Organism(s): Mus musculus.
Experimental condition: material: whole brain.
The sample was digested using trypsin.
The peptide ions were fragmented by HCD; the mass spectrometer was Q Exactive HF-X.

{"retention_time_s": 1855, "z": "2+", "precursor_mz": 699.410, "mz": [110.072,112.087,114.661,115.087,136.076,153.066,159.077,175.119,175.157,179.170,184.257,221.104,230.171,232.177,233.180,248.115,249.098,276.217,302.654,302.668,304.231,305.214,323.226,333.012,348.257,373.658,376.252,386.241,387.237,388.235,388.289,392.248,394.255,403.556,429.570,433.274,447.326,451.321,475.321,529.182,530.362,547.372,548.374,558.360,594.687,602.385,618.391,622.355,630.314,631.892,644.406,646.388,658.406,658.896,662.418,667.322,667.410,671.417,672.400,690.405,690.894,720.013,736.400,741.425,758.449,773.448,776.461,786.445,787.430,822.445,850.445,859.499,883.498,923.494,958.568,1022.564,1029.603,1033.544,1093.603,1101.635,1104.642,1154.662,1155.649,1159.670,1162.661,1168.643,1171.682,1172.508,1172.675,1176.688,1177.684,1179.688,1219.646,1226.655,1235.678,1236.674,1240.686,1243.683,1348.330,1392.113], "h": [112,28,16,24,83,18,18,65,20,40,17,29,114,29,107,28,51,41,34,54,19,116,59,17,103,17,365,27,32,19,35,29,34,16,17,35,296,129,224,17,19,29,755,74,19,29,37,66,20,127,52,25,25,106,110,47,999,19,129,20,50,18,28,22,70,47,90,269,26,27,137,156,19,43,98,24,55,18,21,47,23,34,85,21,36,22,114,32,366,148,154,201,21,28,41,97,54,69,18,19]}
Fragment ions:
y1: 451.321
y2: 548.374
y3: 662.418
y6: 1022.564
b1: 376.252
b4: 736.400
b5: 850.445
y2-H2O: 530.362
y3-H2O: 644.406
y6-CH4SO: 958.568
b4-CH4SO: 672.400
b5-CH4SO: 786.445
b6-CH4SO: 883.498
a1: 348.257
a5: 822.445
precursor-CH4SO²⁺: 667.410
precursor-H2O²⁺: 690.405
precursor-NH3²⁺: 690.894
cleaved tag: 305.214
Call: [+304.2071]-AM[+15.9949]NVNPK[+304.2071]
Assignment confidence: possible, 60%
Competing matches: [+304.2071]-AM[+15.9949]VNNPK[+304.2071] (unlikely, 30%)